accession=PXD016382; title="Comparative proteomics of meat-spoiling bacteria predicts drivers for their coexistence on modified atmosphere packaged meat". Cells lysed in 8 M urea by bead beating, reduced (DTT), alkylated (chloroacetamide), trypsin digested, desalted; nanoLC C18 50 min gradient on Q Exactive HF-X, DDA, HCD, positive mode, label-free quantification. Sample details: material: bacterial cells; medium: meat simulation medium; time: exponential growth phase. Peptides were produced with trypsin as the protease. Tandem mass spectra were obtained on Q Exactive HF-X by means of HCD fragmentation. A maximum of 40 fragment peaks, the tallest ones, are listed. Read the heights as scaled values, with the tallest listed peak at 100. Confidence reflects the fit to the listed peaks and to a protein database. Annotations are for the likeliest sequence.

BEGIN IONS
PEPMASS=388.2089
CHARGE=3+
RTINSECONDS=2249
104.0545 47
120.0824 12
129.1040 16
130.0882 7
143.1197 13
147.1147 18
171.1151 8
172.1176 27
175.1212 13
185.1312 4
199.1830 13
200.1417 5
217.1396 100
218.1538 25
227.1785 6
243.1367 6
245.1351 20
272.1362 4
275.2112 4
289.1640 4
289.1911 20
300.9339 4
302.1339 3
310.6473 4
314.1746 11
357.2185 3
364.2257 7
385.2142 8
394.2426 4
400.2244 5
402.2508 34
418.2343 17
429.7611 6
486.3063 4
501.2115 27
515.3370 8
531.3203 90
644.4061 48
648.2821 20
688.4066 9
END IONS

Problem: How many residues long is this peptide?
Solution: It contains 10 residues.

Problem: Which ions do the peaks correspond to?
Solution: 175.1212 y1 | 289.1640 y2 | 402.2508 y3 | 515.3370 y4 | 501.2115 b5 | 648.2821 b6 | 272.1362 y2-17 | 120.0824 imm F

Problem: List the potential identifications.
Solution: GRGDDFIINR
Probability correct: 0.99

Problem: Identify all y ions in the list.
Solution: y1, y2, y3 and y4.